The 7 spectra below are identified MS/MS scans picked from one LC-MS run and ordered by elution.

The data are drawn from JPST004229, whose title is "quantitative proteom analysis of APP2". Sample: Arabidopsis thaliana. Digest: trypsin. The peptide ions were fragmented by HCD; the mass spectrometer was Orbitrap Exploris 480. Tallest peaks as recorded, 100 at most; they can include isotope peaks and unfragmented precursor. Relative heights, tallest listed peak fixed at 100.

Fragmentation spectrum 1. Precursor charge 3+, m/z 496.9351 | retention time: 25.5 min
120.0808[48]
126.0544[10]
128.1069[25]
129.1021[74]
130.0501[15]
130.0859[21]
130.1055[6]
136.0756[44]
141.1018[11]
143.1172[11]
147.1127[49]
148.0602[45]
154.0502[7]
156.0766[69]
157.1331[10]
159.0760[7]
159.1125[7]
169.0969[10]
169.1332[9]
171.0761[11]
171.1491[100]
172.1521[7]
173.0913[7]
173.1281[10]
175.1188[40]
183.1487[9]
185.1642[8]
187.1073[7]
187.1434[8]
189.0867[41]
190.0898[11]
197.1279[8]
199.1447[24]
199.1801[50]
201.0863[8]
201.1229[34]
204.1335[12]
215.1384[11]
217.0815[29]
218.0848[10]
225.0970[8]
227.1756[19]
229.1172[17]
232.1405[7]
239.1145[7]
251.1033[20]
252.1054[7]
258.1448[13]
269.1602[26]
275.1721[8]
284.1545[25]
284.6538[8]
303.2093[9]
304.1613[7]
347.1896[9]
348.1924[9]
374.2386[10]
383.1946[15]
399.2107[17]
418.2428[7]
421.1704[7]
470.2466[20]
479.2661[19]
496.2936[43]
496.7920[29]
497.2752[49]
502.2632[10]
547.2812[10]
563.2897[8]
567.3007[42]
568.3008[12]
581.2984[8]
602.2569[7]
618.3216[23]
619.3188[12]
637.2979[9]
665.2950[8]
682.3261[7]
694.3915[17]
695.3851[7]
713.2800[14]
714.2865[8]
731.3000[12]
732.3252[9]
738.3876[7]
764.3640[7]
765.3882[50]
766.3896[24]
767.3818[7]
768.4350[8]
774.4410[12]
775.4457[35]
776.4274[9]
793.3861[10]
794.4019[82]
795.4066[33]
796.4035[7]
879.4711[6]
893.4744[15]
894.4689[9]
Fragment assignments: 175.1188 y1 +R, 399.2107 y3 +SH, 470.2466 y4 +A, 567.3007 y5 +P, 284.1545 y5++, 682.3261 y6 +D, 581.2984 b6, 694.3915 b7 +L, 665.2950 y6-NH3, 563.2897 b6-H2O, 157.1331 a2, 284.6538 y5++ 13C, 568.3008 y5 13C
Suggested sequence: ALTHTGLIDPASHR, 90%
Precursor error: -0.7 ppm

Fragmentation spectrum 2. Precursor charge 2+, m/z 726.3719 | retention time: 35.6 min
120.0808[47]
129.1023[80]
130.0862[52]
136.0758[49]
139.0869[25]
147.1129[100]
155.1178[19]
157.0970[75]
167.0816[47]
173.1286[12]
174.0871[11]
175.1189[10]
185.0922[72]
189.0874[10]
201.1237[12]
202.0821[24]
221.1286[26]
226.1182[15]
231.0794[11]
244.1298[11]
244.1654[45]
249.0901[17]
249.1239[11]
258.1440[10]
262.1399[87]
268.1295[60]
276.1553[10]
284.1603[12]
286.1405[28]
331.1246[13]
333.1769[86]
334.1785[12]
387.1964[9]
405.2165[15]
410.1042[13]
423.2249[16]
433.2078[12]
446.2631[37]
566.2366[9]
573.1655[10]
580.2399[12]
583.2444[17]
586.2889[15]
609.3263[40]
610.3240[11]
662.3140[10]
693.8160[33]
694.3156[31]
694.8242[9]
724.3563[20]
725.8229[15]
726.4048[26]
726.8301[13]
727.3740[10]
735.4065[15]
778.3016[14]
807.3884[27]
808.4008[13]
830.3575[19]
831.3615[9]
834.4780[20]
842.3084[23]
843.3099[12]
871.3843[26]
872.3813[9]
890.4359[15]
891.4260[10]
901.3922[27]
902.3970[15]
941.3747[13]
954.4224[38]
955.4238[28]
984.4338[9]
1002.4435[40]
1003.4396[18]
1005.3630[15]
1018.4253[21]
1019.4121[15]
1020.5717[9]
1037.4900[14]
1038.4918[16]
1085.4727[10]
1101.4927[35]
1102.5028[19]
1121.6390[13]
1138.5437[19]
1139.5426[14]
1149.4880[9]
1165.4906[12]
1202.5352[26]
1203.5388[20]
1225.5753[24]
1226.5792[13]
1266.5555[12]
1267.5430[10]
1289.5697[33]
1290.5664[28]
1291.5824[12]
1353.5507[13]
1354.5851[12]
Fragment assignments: 147.1129 y1 +K, 244.1654 y2 +P, 735.4065 y7, 834.4780 y8 +V, 1020.5717 y10 +SV, 202.0821 b2 +NS, 331.1246 b3 +E, 129.1023 y1-H2O, 130.0862 y1-NH3, 174.0871 a2, 136.0758 Y immonium
Suggested sequence: NSETSVVAGYTVPK, 99%
Precursor error: -0.8 ppm

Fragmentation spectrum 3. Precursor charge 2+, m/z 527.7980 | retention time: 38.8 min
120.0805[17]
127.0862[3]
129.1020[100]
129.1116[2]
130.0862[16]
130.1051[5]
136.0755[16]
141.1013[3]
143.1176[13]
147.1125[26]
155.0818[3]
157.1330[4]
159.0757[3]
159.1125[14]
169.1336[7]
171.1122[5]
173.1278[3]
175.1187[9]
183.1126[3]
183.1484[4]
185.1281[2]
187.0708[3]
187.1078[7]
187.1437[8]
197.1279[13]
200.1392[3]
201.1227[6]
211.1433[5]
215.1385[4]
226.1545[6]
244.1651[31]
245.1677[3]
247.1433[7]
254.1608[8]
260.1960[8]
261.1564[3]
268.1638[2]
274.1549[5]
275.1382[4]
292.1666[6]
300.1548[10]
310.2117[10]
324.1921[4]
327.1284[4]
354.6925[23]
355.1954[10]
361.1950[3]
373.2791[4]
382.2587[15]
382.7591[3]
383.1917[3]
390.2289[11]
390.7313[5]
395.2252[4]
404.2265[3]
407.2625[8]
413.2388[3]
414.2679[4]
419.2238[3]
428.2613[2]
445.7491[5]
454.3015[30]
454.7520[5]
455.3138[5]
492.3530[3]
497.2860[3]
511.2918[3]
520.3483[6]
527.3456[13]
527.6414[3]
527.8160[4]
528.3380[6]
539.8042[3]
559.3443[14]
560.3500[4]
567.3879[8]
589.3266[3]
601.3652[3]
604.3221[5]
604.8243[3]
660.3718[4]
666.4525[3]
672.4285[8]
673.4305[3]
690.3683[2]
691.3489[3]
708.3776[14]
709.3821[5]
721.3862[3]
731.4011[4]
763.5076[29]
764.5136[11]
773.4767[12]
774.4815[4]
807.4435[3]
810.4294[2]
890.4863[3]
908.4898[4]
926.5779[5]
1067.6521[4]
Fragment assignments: 147.1125 y1 +K, 261.1564 y2 +N, 419.2238 y4 +AS, 589.3266 y6 +AV, 660.3718 y7 +A, 731.4011 y8 +A, 324.1921 b3 +[-17.0265]-QVI, 395.2252 b4 +A, 908.4898 b10, 129.1020 y1-H2O, 130.0862 y1-NH3, 690.3683 b8-NH3, 890.4863 b10-H2O, 183.1126 a2, 130.1051 y1-H2O 13C
Suggested sequence: [-17.0265]-QVIAAAVASNK, 90%
Precursor error: -0.4 ppm
Likely co-fragmented peptide: RPKPGGDVTIGELLK (3+, m/z 527.31): 254.1608 b2, 260.1960 y2, 373.2791 y3, 382.2587 b3, 559.3443 y5, 672.4285 y6, 708.3776 b7, 773.4767 y7, 807.4435 b8

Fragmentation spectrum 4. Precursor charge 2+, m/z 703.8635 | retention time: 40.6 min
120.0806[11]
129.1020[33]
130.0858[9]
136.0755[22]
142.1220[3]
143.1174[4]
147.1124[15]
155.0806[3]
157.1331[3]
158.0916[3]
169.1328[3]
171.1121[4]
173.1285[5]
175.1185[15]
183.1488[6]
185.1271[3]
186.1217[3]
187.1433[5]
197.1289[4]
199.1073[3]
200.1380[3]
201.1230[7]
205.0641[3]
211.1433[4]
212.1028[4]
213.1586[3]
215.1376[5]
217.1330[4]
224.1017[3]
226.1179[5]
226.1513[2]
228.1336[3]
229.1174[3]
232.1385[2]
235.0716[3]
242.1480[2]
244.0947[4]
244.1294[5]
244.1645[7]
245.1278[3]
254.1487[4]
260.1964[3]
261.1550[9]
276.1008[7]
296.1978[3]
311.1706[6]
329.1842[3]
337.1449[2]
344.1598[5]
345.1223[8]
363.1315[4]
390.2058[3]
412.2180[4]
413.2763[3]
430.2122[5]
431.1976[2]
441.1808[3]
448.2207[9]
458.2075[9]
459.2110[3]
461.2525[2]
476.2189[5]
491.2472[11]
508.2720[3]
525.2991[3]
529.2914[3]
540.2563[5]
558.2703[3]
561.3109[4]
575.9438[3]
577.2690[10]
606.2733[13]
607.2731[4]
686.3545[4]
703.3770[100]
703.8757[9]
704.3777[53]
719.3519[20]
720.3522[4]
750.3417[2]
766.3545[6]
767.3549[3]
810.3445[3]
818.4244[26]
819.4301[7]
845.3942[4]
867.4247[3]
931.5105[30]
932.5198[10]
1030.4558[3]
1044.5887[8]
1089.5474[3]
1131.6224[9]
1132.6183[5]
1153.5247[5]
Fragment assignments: 147.1124 y1 +K, 261.1550 y2 +N, 491.2472 y4 +TE, 606.2733 y5 +D, 719.3519 y6 +I, 818.4244 y7 +V, 931.5105 y8 +L, 1044.5887 y9 +L, 1131.6224 y10 +S, 276.1008 b3 +AGM[+15.9949], 363.1315 b4 +S, 476.2189 b5 +L, 129.1020 y1-H2O, 130.0858 y1-NH3, 244.1294 y2-NH3, 212.1028 b3-CH4SO, 345.1223 b4-H2O, 412.2180 b5-CH4SO, 458.2075 b5-H2O, 525.2991 b6-CH4SO, 448.2207 a5, 413.2763 int(SLLV), 459.2110 int(IDTE), 607.2731 y5 13C, 720.3522 y6 13C, 819.4301 y7 13C, 932.5198 y8 13C, 1132.6183 y10 13C
Suggested sequence: AGM[+15.9949]SLLVIDTENK, 99%
Precursor error: +0.1 ppm

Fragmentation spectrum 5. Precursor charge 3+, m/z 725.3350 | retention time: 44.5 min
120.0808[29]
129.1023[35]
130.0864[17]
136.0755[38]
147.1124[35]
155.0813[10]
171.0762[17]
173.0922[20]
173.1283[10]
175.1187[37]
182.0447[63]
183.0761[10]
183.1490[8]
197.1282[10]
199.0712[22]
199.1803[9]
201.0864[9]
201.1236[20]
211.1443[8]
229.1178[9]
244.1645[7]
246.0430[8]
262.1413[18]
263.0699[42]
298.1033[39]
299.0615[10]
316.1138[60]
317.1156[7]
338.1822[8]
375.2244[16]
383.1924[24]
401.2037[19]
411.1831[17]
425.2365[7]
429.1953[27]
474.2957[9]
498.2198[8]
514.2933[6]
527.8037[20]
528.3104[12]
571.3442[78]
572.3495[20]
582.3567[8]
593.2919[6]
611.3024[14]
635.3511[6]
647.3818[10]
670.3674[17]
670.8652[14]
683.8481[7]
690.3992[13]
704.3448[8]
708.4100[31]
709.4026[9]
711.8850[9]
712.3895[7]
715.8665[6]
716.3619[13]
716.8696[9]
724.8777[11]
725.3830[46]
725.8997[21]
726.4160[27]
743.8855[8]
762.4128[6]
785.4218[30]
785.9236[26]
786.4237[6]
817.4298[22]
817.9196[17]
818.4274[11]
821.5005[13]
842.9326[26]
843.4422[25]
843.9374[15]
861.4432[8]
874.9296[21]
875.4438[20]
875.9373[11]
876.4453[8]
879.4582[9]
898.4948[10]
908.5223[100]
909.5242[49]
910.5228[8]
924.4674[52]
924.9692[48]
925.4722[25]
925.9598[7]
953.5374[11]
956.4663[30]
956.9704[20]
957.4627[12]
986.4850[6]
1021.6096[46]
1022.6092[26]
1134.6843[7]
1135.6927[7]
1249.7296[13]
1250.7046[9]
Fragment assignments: 175.1187 y1 +R, 898.4948 y8, 527.8037 y9++ +R, 670.3674 y12++ +AVD, 743.8855 y13++ +M[+15.9949], 817.4298 y14++ +F, 874.9296 y15++ +D, 956.4663 y16++ +Y, 263.0699 b2 +DM[+15.9949], 1250.7046 y11-H2O, 711.8850 y13-CH4SO++, 785.4218 y14-CH4SO++, 842.9326 y15-CH4SO++, 924.4674 y16-CH4SO++, 199.0712 b2-CH4SO, 120.0808 F immonium, 136.0755 Y immonium, 528.3104 y9++ 13C, 670.8652 y12++ 13C, 712.3895 y13-CH4SO++ 13C, 785.9236 y14-CH4SO++ 13C, 786.4237 y14-CH4SO++ 13C2, 924.9692 y16-CH4SO++ 13C, 925.4722 y16-CH4SO++ 13C2, 956.9704 y16++ 13C
Suggested sequence: DM[+15.9949]YDFM[+15.9949]AVDRPSTPLIDR, 99%
Precursor error: +0.5 ppm

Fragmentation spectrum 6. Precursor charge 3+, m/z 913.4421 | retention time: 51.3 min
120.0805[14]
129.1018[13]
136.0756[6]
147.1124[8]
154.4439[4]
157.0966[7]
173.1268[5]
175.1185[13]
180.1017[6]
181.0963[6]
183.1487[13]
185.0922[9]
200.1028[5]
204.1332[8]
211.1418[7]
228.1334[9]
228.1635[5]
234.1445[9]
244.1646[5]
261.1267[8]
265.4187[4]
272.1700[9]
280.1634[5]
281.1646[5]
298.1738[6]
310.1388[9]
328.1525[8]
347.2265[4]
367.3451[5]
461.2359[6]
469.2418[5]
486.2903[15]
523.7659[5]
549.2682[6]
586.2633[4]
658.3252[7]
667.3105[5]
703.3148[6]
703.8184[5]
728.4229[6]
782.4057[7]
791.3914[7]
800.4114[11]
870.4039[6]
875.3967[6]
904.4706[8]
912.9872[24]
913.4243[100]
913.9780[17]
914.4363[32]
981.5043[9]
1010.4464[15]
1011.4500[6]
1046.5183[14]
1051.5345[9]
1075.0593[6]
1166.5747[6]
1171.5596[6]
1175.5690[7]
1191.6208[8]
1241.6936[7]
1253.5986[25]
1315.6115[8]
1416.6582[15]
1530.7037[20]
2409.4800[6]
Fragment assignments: 147.1124 y1 +K, 234.1445 y2 +S, 347.2265 y3 +I, 1010.4464 y9, 261.1267 b2 +IM[+15.9949], 1046.5183 b10, 1175.5690 b11 +E, 129.1018 y1-H2O, 1011.4500 y9 13C
Suggested sequence: IM[+15.9949]SLIDSGNVEPTELLADM[+15.9949]DSQISK, 90%
Precursor error: +0.3 ppm

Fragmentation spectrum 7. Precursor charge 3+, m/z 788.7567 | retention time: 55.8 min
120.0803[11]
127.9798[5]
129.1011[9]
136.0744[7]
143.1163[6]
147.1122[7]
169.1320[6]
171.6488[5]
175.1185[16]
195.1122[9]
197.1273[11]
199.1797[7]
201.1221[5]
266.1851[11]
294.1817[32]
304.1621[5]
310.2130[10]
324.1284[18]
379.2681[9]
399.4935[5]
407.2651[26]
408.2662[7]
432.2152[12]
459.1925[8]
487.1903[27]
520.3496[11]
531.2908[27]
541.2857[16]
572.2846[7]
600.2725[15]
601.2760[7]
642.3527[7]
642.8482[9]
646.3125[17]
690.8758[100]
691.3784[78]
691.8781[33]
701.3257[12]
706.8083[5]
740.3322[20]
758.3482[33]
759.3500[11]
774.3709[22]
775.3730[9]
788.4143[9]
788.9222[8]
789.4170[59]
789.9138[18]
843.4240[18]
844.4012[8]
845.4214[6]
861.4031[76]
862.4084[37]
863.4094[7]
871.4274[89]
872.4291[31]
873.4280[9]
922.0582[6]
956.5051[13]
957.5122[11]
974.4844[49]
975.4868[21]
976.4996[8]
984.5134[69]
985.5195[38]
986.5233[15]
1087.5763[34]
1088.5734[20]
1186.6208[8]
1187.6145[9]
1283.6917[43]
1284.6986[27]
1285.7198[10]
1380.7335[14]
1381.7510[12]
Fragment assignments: 175.1185 y1 +R, 304.1621 y2 +E, 432.2152 y3 +Q, 531.2908 y4 +V, 646.3125 y5 +D, 774.3709 y6 +Q, 861.4031 y7 +S, 974.4844 y8 +L, 1087.5763 y9 +I, 1186.6208 y10 +V, 1283.6917 y11 +P, 642.3527 y11++, 1380.7335 y12 +P, 690.8758 y12++, 324.1284 b3 +DAH, 487.1903 b4 +Y, 600.2725 b5 +L, 701.3257 b6 +T, 758.3482 b7 +G, 871.4274 b8 +L, 984.5134 b9 +L, 541.2857 b10++ +P, 740.3322 b7-H2O, 572.2846 a5, 169.1320 int(PV-CO), 195.1122 int(PP), 197.1273 int(PV), 201.1221 int(LS), 294.1817 int(PPV), 310.2130 int(PVI), 407.2651 int(LPPV), 520.3496 int(PPVIL), 136.0744 Y immonium, 408.2662 int(LPPV) 13C, 601.2760 b5 13C, 691.3784 y12++ 13C, 691.8781 y12++ 13C2, 759.3500 b7 13C, 775.3730 y6 13C, 862.4084 y7 13C, 863.4094 y7 13C2, 872.4291 b8 13C, 873.4280 b8 13C2, 975.4868 y8 13C, 985.5195 b9 13C, 986.5233 b9 13C2, 1088.5734 y9 13C, 1187.6145 y10 13C, 1284.6986 y11 13C
Suggested sequence: DAHYLTGLLPPVILSQDVQER, 99%
Precursor error: -0.1 ppm